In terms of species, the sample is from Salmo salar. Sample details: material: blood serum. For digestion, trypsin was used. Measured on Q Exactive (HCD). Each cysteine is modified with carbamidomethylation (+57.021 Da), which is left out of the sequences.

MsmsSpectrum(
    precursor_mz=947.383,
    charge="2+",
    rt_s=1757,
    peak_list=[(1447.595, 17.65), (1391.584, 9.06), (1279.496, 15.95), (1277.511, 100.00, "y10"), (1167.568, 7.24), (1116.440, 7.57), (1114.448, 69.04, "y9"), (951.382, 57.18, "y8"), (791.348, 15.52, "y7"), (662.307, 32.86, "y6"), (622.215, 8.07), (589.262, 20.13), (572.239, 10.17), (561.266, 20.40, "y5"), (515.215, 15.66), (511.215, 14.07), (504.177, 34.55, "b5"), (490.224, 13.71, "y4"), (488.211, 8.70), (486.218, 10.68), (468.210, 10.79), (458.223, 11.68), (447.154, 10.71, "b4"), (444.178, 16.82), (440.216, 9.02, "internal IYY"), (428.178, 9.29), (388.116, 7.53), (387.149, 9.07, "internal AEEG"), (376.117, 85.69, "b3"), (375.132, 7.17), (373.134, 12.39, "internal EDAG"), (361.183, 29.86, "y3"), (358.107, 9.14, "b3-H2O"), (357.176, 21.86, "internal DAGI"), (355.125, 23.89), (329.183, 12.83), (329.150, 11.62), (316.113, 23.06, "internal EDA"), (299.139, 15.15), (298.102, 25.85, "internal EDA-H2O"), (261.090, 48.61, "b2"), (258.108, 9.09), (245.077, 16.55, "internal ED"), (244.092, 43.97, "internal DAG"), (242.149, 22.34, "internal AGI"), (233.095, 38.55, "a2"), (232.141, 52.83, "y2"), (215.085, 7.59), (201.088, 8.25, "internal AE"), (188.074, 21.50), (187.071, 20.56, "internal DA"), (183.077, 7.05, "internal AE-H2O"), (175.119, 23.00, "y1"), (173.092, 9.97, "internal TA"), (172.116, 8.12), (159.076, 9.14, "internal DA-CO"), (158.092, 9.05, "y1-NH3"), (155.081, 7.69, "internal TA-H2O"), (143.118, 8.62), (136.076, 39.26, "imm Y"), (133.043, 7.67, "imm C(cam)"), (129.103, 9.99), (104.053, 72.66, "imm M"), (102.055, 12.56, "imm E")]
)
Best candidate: MEDAGIYYCETAEEGR
Estimated probability: 99%
Runners-up: nothing close
Modifications: only the fixed ones
Theoretical neutral mass: 1892.7557 Da
Matched intensity: 75%
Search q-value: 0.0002
Protein's organism: Salmo salar
Stretches of unproven order: M1-E2